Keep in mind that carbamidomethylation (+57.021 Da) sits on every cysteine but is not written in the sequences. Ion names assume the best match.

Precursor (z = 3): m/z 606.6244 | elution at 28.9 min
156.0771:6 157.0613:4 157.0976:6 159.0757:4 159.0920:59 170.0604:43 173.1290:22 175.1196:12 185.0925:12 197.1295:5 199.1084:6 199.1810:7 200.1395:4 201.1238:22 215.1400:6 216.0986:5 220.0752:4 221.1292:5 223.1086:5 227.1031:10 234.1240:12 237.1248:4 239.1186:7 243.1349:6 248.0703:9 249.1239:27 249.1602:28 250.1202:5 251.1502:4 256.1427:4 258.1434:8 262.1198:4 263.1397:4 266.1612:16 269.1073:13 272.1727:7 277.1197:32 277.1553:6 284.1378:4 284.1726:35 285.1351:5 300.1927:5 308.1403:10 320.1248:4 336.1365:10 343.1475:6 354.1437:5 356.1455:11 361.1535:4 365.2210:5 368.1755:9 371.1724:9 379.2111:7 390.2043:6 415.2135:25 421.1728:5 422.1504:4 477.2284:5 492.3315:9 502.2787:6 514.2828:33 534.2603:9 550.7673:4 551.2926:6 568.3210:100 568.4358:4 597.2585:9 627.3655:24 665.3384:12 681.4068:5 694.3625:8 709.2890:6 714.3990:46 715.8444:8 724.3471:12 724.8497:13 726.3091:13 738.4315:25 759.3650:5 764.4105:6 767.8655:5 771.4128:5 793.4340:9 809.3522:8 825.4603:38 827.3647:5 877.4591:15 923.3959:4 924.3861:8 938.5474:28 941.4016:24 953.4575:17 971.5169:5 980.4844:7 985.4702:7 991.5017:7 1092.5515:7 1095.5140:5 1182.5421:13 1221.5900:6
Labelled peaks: 284.1726 (y2 +HK); 415.2135 (y3 +M); 514.2828 (y4 +V); 627.3655 (y5 +I); 714.3990 (y6 +S); 877.4591 (y7 +Y); 991.5017 (y8 +N); 1092.5515 (y9 +T); 1221.5900 (y10 +E); 724.3471 (y12 2+ +PE); 767.8655 (y13 2+ +S); 284.1378 (b2 +WP); 371.1724 (b3 +S); 726.3091 (b6 +PEE); 827.3647 (b7 +T); 941.4016 (b8 +N); 266.1612 (y2-H2O); 715.8444 (y12-NH3 2+); 809.3522 (b7-H2O); 923.3959 (b8-H2O); 924.3861 (b8-NH3); 256.1427 (a2); 300.1927 (int(SIV)); 356.1455 (int(PEE)); 368.1755 (int(VMH)); 159.0920 (imm(W)); 724.8497 (y12 2+ iso1)
Interpretation: WPSPEETNYSIVMHK (99%)
Elemental formula: C82H120N20O25S | Mass error: +3.3 ppm | Matched intensity: 35% | Cleavages seen: 11 of 14 | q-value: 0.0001 | Neutral mass: 1816.851 Da | Residues whose order the peaks leave open: W1-P2, P4-E5, H14-K15

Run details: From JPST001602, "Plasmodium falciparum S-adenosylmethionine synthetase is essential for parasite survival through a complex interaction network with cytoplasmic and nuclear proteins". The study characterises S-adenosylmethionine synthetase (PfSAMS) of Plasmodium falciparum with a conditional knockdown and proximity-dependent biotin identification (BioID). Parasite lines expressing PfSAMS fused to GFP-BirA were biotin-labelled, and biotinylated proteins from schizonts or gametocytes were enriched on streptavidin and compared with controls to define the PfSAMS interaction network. Experimental condition: organism: Plasmodium falciparum; strain: NF54; extract: streptavidin pull-down of biotinylated proteins; method: nanoLC-MS/MS Orbitrap Exploris 480 DDA positive mode. The proteins were cleaved with trypsin. MS2 fragmentation method: HCD.